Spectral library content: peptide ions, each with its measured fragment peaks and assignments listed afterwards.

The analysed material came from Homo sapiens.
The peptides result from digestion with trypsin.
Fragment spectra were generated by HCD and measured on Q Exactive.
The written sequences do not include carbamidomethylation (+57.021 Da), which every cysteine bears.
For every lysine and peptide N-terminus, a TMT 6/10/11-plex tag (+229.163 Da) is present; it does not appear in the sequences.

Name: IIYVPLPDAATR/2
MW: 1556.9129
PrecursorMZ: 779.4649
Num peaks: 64
110.07 4
112.09 3 imm. R-NH3
120.08 8
136.08 7 imm. Y
155.08 3
158.09 5 y1-NH3
173.15 6
175.12 32 y1
176.16 6
178.19 28
178.19 6
183.15 8 int. PL-CO
186.15 4
188.16 4
211.14 10 int. PL
213.09 14 int. PD
230.17 100 whole tag
230.18 5
232.14 5
248.18 4
249.16 5 int. IY-CO
259.14 10 y2-NH3
276.17 4 y2
277.15 6 int. IY
284.12 18 int. PDA
315.26 41 a1
330.18 5 y3-NH3
342.27 5
343.25 68 b1
347.20 3 y3
355.16 12 int. PDAA
376.28 5
401.21 3 y4-NH3
418.24 83 y4
423.22 3 int. PLPD
428.34 8 a2
438.20 3
456.34 55 b2
473.33 13
494.26 3 int. PLPDA
591.41 10 a3
613.30 11 y6-NH3
619.40 56 b3
630.32 9 y6
690.48 5 a4
718.47 37 b4
823.43 4 y8-NH3
824.44 7
840.46 36 y8
841.46 44
901.62 3
928.61 6 b6
929.61 9
939.53 7 y9
940.53 11
1102.59 11 y10
1103.59 28
1215.68 9 y11
1216.68 37
1329.76 14
1383.77 4
1400.80 26
1403.81 17
1404.80 18
Certainty: 0.99

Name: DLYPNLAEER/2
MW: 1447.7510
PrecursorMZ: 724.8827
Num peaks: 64
110.07 11
112.09 6 imm. R-NH3
116.07 6
120.08 10
136.08 12 imm. Y
158.09 14 y1-NH3
175.12 85 y1
176.16 6
178.19 48
188.16 7
201.14 6
212.10 36 int. PN
226.12 7
230.17 81 whole tag
238.12 8
247.20 9
248.18 12
269.12 10
273.21 17
280.17 6
283.19 11
287.14 11 y2-NH3
304.16 64 y2
315.26 6
325.19 22 int. PNL
343.25 9
345.20 85 b1
376.28 8
396.22 9 int. PNLA
411.25 8
428.31 8
430.29 29 a2
432.27 6
458.28 64 b2
488.28 11
496.80 7
504.24 8 y4
521.08 8
525.27 8 int. PNLAE
545.35 7
565.37 8
593.35 25 a3
617.33 9 y5
621.35 100 b3
646.40 12
703.39 6
714.34 8 y6-NH3
811.40 13 y7-NH3
828.42 68 y7
832.44 55 b5
841.54 6
917.53 7 a6
945.52 14 b6
991.48 27 y8
1016.56 10 b7
1063.53 10
1104.57 72 y9
1128.57 8 b8-NH3
1145.61 12 b8
1219.60 15
1273.61 8
1290.64 38
1293.65 27
1294.64 32
Certainty: 0.99